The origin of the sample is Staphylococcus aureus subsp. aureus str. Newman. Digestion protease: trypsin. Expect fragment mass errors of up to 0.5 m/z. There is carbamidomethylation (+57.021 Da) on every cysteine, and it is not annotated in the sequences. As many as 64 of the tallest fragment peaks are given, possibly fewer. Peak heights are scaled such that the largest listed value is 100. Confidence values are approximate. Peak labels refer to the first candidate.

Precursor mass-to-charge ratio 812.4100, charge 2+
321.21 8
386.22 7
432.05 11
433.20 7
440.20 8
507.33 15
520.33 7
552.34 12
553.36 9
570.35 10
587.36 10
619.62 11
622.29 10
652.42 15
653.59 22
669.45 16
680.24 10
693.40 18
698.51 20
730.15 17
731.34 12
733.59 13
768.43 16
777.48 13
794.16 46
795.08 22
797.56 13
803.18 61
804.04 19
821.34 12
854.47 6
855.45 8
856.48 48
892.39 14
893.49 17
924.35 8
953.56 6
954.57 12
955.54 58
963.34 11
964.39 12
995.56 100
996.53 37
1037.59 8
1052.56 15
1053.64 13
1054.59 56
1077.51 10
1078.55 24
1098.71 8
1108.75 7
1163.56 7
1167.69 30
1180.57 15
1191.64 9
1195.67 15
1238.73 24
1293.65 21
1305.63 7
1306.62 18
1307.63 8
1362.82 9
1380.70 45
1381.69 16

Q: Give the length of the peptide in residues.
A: Length: 13 residues.

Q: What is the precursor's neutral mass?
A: In daltons, 1622.805, from (m/z − 1.00728) × 2.

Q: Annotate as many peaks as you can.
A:
1380.70: y11
520.33: b4
777.48: b6
924.35: b7
1052.56: b8
1180.57: b9
1293.65: b10
1163.56: b9-NH3
803.18: precursor-H2O++
1381.69: y11 isotope

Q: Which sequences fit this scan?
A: {"SRFEEQFQQLSPK": "very strong"}

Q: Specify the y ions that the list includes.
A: y11.

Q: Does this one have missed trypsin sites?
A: 1: after R2.

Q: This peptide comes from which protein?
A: Type VII secretion system extracellular protein A (esxA, P0C046), residues 49 to 61.

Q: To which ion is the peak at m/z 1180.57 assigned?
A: At m/z 1180.57 the ion is b9, which denotes the first 9 residues (SRFEEQFQQ), charge 1+.